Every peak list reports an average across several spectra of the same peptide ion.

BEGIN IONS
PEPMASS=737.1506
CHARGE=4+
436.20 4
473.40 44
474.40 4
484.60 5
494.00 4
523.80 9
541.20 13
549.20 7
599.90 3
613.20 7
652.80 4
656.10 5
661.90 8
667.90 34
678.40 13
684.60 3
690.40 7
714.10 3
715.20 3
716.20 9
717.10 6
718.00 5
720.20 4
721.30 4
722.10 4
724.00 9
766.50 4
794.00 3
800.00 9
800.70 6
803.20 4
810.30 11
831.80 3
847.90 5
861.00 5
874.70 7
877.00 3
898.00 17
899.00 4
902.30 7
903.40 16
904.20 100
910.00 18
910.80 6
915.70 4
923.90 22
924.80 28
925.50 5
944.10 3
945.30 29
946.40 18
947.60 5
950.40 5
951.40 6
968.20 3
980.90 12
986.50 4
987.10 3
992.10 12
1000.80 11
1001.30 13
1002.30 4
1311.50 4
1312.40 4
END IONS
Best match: M(+15.99)APALLTGNTIVIKPSEFTPNNAIAFAK
Confidence in the match: almost certain
Mods: oxidation on M1
Elemental formula: C134H217N33O39S
Theoretical neutral mass: 2944.5732 Da
Share of listed intensity explained: 49%
Bonds covered: 11 of 27
Protein match: Lactaldehyde dehydrogenase (aldA, P25553)
Position in protein: 163-190
Peak labels: 904.20 -> y26-H2O+++ or y26-NH3+++, 473.40 -> y9++, 945.30 -> y9, 923.90 -> y17++, 910.00 -> y26+++, 946.40 -> y9 M+1, 1001.30 -> b19++, 980.90 -> y18++, 992.10 -> b19-H2O++, 523.80 -> y10++, 661.90 -> y12++, 874.70 -> y16++, 549.20 -> y5, 613.20 -> b6, 436.20 -> y4, 986.50 -> b10, 877.00 -> b17++

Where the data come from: Species sampled: Escherichia coli. The fragments were produced by CID. The fragment scans are low resolution (about ±0.5 m/z).